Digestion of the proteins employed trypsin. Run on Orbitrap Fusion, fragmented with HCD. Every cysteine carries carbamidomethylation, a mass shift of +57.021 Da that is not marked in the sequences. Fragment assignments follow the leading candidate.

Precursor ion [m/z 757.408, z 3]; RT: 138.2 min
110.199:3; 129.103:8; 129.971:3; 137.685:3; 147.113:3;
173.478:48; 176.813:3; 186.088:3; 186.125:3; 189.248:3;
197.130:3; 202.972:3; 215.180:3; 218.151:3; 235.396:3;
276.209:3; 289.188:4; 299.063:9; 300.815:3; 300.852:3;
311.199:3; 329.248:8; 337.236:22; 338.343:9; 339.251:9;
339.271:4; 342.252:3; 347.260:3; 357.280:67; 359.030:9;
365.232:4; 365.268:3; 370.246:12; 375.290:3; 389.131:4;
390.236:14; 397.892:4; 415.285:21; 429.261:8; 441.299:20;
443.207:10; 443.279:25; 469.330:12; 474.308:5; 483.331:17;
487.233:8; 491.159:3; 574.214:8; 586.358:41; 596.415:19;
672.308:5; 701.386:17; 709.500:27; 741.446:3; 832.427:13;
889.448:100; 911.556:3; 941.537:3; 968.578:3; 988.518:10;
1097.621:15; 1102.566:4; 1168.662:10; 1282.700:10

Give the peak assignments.
129.103  y1-H2O
147.113  y1
186.088  internal-AN
197.130  internal-PV
218.151  y2
289.188  y3
342.252  a4
370.246  b4
389.131  internal-SDGE
390.236  y4
483.331  b5
586.358  y6
596.415  b6
701.386  y7
709.500  b7
832.427  y8
889.448  y9
911.556  b9
968.578  b10
988.518  y10
1097.621  b11
1102.566  y11
1168.662  b12
1282.700  b13

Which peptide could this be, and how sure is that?
KAAVILISDGEANVGMDPVTAAK
Certainty: 0.99

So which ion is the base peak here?
What appears at m/z 889.448 is y9, namely the last 9 residues (GMDPVTAAK), charge 1+.